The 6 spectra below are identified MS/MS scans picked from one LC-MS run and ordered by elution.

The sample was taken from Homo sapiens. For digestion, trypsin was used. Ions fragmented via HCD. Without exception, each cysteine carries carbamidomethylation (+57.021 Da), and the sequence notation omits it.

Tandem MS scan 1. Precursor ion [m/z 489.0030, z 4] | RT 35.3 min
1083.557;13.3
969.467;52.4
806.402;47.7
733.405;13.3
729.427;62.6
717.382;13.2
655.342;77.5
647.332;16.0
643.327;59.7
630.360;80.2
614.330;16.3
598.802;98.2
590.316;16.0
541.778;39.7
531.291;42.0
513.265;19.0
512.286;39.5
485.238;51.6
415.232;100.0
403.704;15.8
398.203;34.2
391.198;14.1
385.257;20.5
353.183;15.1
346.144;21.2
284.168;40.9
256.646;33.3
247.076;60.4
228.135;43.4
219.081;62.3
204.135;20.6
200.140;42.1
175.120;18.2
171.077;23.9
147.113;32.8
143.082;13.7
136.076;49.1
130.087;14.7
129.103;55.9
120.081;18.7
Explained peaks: 147.11 [y1 +K]; 204.14 [y2 +G]; 353.18 [y6^2]; 806.40 [y7 +T]; 403.70 [y7^2]; 969.47 [y8 +Y]; 485.24 [y8^2]; 541.78 [y9^2 +L]; 598.80 [y10^2 +N]; 655.34 [y11^2 +I]; 513.27 [y13^3 +PM]; 415.23 [b4]; 512.29 [b5 +P]; 256.65 [b5^2]; 643.33 [b6 +M]; 129.10 [y1-18]; 130.09 [y1-17]; 398.20 [b4-17]; 200.14 [internal IN-28]; 228.14 [internal IN]; 391.20 [internal NLY]; 136.08 [imm. Y]
Likeliest peptide: KTGQPMINLYTDRETGK isolated at M+1
Confidence: fairly confident
Formula: C83H138N24O28S
Monoisotopic mass: 1950.9833 Da
Source protein: RNA-binding protein FUS (FUS, P35637)
Position in protein: 316-332

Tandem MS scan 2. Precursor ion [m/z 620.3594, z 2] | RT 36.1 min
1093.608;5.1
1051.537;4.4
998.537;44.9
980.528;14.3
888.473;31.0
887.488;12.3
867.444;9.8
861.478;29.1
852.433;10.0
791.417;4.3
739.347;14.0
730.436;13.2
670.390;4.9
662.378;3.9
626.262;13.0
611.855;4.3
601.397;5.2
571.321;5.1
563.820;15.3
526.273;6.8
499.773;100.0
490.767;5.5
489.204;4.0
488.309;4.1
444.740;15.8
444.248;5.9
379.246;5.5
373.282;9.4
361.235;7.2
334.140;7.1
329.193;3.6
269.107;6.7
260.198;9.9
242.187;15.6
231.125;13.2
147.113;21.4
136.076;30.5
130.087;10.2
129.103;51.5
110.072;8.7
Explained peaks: 147.11 [y1 +K]; 260.20 [y2 +I]; 373.28 [y3 +I]; 488.31 [y4 +D]; 601.40 [y5 +I]; 730.44 [y6 +E]; 861.48 [y7 +M]; 998.54 [y8 +H]; 499.77 [y8^2]; 563.82 [y9^2 +K]; 242.19 [b2 +IK]; 379.25 [b3 +H]; 867.44 [b7]; 980.53 [b8 +I]; 490.77 [b8^2]; 1093.61 [b9 +I]; 129.10 [y1-18]; 130.09 [y1-17]; 361.24 [b3-18]; 611.86 [prec-17^2]; 269.11 [internal HM]; 489.20 [internal MEID]; 110.07 [imm. H]
Likeliest peptide: IKHMEIDIIK
Confidence: confident
Formula: C56H98N14O15S
Monoisotopic mass: 1238.7057 Da
Error: -1.2 ppm
Source protein: Vacuolar protein sorting-associated protein 26B (VPS26B, Q4G0F5)
Position in protein: 202-211

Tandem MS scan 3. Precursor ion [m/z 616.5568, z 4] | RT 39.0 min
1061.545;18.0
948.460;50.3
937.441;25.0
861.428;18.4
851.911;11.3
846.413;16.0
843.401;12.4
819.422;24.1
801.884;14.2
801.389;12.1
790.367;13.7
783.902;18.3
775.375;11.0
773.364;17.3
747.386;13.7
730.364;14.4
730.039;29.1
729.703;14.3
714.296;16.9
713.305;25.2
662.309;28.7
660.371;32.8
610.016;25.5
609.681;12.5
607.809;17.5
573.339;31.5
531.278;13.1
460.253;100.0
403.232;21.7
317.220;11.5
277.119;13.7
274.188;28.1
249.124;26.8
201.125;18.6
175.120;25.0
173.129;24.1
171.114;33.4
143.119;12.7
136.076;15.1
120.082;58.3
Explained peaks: 175.12 [y1 +R]; 274.19 [y2 +V]; 403.23 [y3 +E]; 460.25 [y4 +G]; 573.34 [y5 +L]; 660.37 [y6 +S]; 783.90 [y14^2]; 819.42 [y15^2 +A]; 713.31 [b7]; 801.39 [b15^2]; 851.91 [b16^2 +T]; 843.40 [b16-17^2]; 937.44 [b18-17^2]; 143.12 [internal LG-28]; 171.11 [internal LG]; 173.13 [internal SL-28]; 201.13 [internal SL]; 249.12 [internal FE-28]; 277.12 [internal FE]; 120.08 [imm. F]; 801.88 [b15^2 M+1]
Likeliest peptide: SMSHQAAIASQRFEGTTSLGEVR
Confidence: confident
Formula: C102H167N33O36S
Monoisotopic mass: 2462.1972 Da
Error: +0.4 ppm
Source protein: Vacuolar protein sorting-associated protein 26B (VPS26B, Q4G0F5)
Position in protein: 302-324

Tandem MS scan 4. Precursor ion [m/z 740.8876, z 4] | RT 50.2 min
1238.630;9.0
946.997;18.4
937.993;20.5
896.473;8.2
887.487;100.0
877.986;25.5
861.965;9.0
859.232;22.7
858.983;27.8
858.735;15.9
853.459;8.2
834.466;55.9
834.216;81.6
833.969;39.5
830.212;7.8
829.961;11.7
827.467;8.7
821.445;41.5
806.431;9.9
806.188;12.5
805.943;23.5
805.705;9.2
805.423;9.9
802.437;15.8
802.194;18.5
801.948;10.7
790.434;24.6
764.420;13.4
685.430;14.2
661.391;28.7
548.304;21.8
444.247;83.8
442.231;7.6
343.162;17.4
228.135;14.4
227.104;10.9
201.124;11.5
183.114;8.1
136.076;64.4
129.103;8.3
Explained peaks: 548.30 [y5]; 661.39 [y6 +L]; 790.43 [y7 +E]; 887.49 [y8 +P]; 444.25 [y8^2]; 1238.63 [y11 +STY]; 228.14 [b2 +LN]; 343.16 [b3 +D]; 442.23 [b4 +V]; 805.42 [b14^2]; 861.97 [b15^2 +L]; 129.10 [y1-18]; 896.47 [b16-18^2]; 947.00 [b17-18^2]; 183.11 [internal LS-18]; 201.12 [internal LS]; 227.10 [internal PE]; 136.08 [imm. Y]
Likeliest peptide: LNDVVKEM(ox)DIVVHTLSTYPELNSSIK
Confidence: fairly confident
Formula: C130H214N32O44S
Monoisotopic mass: 2959.5212 Da
Error: +0.0 ppm
Source protein: Vacuolar protein sorting-associated protein 26B (VPS26B, Q4G0F5)
Position in protein: 138-163

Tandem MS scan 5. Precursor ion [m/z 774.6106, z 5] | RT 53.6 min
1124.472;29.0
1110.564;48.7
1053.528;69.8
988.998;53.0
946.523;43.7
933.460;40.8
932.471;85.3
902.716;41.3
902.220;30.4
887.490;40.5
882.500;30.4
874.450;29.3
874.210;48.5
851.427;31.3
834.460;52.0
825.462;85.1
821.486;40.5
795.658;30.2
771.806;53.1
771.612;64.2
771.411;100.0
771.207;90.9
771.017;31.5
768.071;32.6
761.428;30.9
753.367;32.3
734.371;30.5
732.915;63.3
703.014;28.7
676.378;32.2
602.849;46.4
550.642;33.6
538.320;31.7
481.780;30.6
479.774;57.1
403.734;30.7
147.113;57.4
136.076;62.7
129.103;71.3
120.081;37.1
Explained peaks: 147.11 [y1 +K]; 821.49 [y7]; 479.77 [y8^2 +H]; 932.47 [y15^2]; 989.00 [y16^2 +L]; 1053.53 [y17^2 +E]; 834.46 [b7]; 481.78 [b8^2 +K]; 538.32 [b9^2 +I]; 602.85 [b10^2 +E]; 676.38 [b11^2 +F]; 732.92 [b12^2 +I]; 761.43 [b13^2 +G]; 825.46 [b14^2 +Q]; 550.64 [b14^3]; 946.52 [b16^2 +IE]; 129.10 [y1-18]; 771.02 [prec-17^5]; 120.08 [imm. F]; 136.08 [imm. Y]
Likeliest peptide: RLEHQGIKIEFIGQIELYYDRGNHHEFVSLVK isolated at M+1
Confidence: fairly confident
Formula: C177H271N49O49
Monoisotopic mass: 3867.0220 Da
Source protein: Vacuolar protein sorting-associated protein 26B (VPS26B, Q4G0F5)
Position in protein: 60-91

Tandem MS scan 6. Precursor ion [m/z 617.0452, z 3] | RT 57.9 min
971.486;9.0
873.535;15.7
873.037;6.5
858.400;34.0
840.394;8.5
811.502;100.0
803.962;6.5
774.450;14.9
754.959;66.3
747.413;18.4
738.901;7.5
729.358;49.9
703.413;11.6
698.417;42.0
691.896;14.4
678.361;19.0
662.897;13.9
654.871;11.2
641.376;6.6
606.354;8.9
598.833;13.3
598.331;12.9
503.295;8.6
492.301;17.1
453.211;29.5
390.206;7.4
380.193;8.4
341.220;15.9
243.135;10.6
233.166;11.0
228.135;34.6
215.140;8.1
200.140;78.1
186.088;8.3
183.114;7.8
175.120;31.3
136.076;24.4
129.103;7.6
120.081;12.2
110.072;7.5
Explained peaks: 175.12 [y1 +R]; 492.30 [y8^2]; 606.35 [y10^2 +ID]; 662.90 [y11^2 +L]; 698.42 [y12^2 +A]; 754.96 [y13^2 +I]; 811.50 [y14^2 +I]; 228.14 [b2 +NI]; 341.22 [b3 +I]; 200.14 [a2]; 110.07 [imm. H]; 120.08 [imm. F]
Likeliest peptide: NIIIALIDRLALFAHR
Confidence: fairly confident
Formula: C86H145N25O20
Monoisotopic mass: 1848.1098 Da
Error: +2.2 ppm
Source protein: Vacuolar protein sorting-associated protein 35 (VPS35, Q96QK1)
Position in protein: 297-312